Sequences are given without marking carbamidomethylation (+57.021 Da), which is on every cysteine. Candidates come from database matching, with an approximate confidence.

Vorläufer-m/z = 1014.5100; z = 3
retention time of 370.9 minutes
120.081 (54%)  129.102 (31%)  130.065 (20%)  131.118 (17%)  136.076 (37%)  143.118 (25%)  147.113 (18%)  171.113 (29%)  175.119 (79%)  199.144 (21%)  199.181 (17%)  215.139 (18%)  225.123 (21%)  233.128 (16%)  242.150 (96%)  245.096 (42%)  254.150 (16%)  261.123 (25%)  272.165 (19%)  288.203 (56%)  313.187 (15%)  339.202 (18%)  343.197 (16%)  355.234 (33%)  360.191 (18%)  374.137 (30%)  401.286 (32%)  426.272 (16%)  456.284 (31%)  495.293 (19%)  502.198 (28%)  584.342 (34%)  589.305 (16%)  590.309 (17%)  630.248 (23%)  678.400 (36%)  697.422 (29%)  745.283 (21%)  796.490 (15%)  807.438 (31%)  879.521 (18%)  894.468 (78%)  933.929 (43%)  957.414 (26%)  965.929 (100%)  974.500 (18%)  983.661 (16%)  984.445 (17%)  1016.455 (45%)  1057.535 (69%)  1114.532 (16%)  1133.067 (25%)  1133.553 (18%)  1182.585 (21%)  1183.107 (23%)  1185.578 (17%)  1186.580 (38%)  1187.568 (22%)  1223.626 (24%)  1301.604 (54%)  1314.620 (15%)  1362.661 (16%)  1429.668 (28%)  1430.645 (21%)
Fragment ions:
* 175.119 = y1+ +R
* 288.203 = y2+ +L
* 401.286 = y3+ +I
* 678.400 = y5+ +NY
* 807.438 = y6+ +E
* 894.468 = y7+ +S
* 1057.535 = y8+ +Y
* 1186.580 = y9+ +E
* 1301.604 = y10+ +D
* 1429.668 = y11+ +Q
* 965.929 = y15++
* 1016.455 = y16++ +T
* 242.150 = b2+ +LQ
* 355.234 = b3+ +L
* 426.272 = b4+ +A
* 584.342 = b6+ +SA
* 697.422 = b7+ +I
* 796.490 = b8+ +V
* 933.929 = y15-CH4SO++
* 957.414 = y15-NH3++
* 225.123 = b2-NH3+
* 495.293 = b5-H2O+
* 879.521 = b9-H2O+
* 215.139 = TL internal
* 245.096 = PM[+15.9949] internal
* 313.187 = QLA internal
* 343.197 = LASA internal
* 374.137 = PM[+15.9949]E internal
* 502.198 = PM[+15.9949]EQ internal
* 745.283 = PM[+15.9949]EQQD internal
* 136.076 = imm. Y
Proposed peptides:
1. LQLASAIVTLTPM[+15.9949]EQQDEYSENYILR [very high, 99%]
Chemical formula: C133H213N33O46S | Matched intensity: 63% | Bonds covered: 18 of 25 | From protein: Nuclear pore membrane glycoprotein 210-like (NUP210L, Q5VU65) | Protein positions: 1026-1051 | Neutral mass: 3040.508 Da | Order taken from the database: L1-Q2, S5-A6, T9-L10, P12-Q15, N22-Y23

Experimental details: Organism: Homo sapiens. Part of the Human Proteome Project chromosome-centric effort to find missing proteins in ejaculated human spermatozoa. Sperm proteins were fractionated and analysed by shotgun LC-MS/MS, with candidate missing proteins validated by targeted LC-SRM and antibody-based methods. Experimental condition: material: ejaculated spermatozoa. The protease here was trypsin. Fragmented by HCD.